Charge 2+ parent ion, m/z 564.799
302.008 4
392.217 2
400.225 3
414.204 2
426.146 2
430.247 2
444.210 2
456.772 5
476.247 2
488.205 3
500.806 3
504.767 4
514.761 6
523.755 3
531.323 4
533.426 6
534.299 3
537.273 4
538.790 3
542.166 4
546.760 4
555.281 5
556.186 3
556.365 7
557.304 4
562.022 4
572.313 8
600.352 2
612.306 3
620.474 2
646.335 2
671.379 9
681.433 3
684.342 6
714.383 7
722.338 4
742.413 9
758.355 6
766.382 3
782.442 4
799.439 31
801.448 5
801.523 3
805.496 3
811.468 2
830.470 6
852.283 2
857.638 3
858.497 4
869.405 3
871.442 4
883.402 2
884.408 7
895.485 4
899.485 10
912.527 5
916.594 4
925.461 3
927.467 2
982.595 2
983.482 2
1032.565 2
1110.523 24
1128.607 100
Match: SELGAVKPDGR [99%]
Mods: none | Theoretical neutral mass: 1127.5935 Da | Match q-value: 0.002 | From protein: Xylosyltransferase 1 (XYLT1, Q86Y38) | Residues: 947-957 | Species: Homo sapiens | Observed mass: 1127.583 Da
Identified fragments: y8 2+ at 400.225, y9 2+ at 456.772, y5-NH3 at 555.281, b6 at 557.304, y5 at 572.313, y6 at 671.379, y7 at 742.413, b8 at 782.442, y8 at 799.439, y9-NH3 at 895.485, y9 at 912.527, precursor at 1128.607

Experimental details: The analysed material came from Homo sapiens. Experimental condition: material: esophageal biopsy. The proteins were cleaved with trypsin. The spectra were recorded on timsTOF Pro 2.